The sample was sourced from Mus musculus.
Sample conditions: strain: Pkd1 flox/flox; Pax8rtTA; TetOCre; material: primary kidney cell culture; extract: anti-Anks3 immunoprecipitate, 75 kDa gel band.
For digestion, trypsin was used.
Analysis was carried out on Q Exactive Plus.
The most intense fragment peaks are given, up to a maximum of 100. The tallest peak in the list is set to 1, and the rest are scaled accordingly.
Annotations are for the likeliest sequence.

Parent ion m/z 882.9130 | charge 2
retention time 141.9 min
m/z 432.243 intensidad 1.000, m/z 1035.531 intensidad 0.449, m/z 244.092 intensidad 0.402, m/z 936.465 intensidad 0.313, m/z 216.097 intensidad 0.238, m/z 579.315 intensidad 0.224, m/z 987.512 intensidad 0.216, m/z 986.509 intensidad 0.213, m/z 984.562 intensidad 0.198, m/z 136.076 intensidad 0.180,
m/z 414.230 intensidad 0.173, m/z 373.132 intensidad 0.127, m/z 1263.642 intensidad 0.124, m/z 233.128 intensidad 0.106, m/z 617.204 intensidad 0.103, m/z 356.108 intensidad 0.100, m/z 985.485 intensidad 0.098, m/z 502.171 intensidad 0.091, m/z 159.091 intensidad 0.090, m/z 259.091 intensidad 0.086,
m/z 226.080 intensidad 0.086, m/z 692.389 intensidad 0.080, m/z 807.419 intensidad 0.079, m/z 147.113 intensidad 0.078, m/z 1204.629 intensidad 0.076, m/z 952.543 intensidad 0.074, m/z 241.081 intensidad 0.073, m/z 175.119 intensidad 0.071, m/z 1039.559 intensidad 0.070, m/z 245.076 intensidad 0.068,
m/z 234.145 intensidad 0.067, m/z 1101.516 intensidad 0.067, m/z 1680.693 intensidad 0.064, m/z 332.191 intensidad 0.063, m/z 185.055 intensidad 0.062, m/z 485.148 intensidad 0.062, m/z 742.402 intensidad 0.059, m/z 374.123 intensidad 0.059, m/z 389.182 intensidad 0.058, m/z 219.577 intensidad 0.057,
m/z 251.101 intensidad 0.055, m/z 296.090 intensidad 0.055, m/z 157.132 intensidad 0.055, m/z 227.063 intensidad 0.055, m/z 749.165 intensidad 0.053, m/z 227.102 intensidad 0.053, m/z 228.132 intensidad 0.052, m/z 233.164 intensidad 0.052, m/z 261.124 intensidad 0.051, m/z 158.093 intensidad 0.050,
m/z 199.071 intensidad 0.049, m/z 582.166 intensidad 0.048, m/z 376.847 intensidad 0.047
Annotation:
147.113 → y1+
216.097 → a2+
226.080 → b2-H2O+
227.063 → b2-NH3+
234.145 → y2+
241.081 → internal-EE-H2O
244.092 → b2+
245.076 → internal-ED
259.091 → internal-EE
356.108 → b3-NH3+
373.132 → b3+
414.230 → y4-H2O+
432.243 → y4+
485.148 → b4-NH3+
502.171 → b4+
579.315 → y5+
617.204 → b5+
692.389 → y6+
807.419 → y7+
936.465 → y8+
1035.531 → y9+
1263.642 → y11+
Candidates:
1. NEEEDIVEDLFPTSK: 99%
PTMs: none | Elemental formula: C76H117N17O31 | Monoisotopic mass: 1763.8101 Da | Precursor mass error: +0.7 ppm | Bonds covered: 12 of 14 | Protein match: X-ray repair cross-complementing protein 5 (Xrcc5, P27641) | Protein positions: 467-481 | Observed mass: 1763.811 Da